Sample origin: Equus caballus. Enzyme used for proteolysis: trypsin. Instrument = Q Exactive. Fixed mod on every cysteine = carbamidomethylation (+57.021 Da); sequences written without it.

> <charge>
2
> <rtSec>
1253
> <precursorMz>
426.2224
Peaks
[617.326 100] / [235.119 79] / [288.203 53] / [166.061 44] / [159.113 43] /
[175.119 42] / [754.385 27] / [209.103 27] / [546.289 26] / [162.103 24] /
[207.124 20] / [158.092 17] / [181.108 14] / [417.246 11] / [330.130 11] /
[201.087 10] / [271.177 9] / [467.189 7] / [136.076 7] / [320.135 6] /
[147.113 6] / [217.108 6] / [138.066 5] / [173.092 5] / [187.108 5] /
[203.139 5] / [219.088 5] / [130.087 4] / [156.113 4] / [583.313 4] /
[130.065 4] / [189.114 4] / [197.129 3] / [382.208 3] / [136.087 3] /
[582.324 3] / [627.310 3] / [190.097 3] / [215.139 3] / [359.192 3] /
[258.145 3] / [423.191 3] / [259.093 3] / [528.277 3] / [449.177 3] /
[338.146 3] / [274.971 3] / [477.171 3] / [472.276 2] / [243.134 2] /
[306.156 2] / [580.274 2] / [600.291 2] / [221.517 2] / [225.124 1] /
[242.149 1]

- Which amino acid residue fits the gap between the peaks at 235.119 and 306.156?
  gap=71.037; residue=alanine (A); residue mass=71.037

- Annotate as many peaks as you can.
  {"y1 +R": 175.119, "y2 +L": 288.203, "y3 +E": 417.246, "y4 +E": 546.289, "y5 +A": 617.326, "y6 +H": 754.385, "b2 +PH": 235.119, "b3 +A": 306.156, "y1-17": 158.092, "y2-17": 271.177, "y4-18": 528.277, "b2-18": 217.108, "a2": 207.124, "int. AE-28": 173.092, "int. HA-28": 181.108, "int. AE": 201.087, "int. HA": 209.103, "int. EL-28": 215.139, "int. EL-18": 225.124, "int. EL": 243.134, "int. EE": 259.093, "int. HAE-18": 320.135, "int. AEE": 330.130, "int. HAE": 338.146, "int. HAEE": 467.189}

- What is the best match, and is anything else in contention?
  PHAEELR, confident, 99%

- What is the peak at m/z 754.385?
  m/z 754.385 is assigned as y6, that is, the last 6 residues (HAEELR), charge 1+.

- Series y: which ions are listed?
  y1, y2, y3, y4, y5 and y6.